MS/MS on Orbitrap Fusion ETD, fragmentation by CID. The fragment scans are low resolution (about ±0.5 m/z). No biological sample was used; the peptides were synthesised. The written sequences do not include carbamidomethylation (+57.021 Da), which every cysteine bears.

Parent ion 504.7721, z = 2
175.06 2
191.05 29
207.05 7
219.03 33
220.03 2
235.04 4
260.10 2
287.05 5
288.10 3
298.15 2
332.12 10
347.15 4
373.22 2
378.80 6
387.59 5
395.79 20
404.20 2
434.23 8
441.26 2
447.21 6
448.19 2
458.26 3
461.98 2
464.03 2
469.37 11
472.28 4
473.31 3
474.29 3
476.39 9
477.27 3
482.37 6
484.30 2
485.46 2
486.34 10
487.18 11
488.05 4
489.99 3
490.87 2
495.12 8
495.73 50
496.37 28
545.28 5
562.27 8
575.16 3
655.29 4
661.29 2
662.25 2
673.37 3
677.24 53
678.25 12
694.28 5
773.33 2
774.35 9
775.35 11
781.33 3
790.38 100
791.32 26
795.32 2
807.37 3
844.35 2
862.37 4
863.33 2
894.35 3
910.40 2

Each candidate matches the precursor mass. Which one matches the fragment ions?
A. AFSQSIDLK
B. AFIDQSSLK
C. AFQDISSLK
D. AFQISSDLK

B, sequence AFIDQSSLK. Tally of matched b and y ions: 10 for A, 14 for B, 12 for C and 10 for D.

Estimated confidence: 0.99
Peaks accounted for:
y7+	790.38
y6+	677.24
prec-H2O++	495.73
b2+	219.03
a2+	191.05
y7+ 13C	791.32
y7++	395.79
y6+ 13C	678.25
y8++	469.37
b3+	332.12
y5+	562.27
y4+	434.23
b4+	447.21
y5-NH3+	545.28
b8+	862.37
y3+	347.15
b5+	575.16
b6+	662.25
b8+ 13C	863.33
y2+	260.10
y7-NH3+	773.33
b4+ 13C	448.19
b8-H2O+	844.35